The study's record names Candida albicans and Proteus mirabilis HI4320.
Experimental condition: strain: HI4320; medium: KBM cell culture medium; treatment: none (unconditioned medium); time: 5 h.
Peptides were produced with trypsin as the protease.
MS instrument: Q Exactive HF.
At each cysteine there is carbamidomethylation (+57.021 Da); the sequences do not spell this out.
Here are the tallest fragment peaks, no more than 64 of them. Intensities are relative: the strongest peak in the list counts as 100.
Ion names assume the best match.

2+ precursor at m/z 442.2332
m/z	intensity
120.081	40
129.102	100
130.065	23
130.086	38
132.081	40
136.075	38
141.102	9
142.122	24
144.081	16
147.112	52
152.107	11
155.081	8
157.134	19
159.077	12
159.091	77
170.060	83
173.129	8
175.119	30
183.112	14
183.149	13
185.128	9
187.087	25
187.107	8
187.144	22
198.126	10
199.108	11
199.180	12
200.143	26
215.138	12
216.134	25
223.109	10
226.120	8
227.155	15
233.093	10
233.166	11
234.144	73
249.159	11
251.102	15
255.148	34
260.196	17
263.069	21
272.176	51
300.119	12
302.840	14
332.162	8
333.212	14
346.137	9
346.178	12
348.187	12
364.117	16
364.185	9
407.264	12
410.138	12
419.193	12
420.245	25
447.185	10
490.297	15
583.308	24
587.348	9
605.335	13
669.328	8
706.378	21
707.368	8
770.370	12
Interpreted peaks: 120.081 immonium F | 129.102 y1-H2O | 130.086 y1-NH3 | 147.112 y1 | 187.144 a2 | 215.138 b2 | 260.196 y2 | 407.264 y3 | 669.328 y5 | 706.378 y6-CH4SO | 770.370 y6
Call: LTDM[Oxidation]FIK (99%)
Modifications: oxidation on M4 | Elemental formula: C40H66N8O12S | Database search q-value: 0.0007 | Organism: Proteus mirabilis | Observed mass: 882.452 Da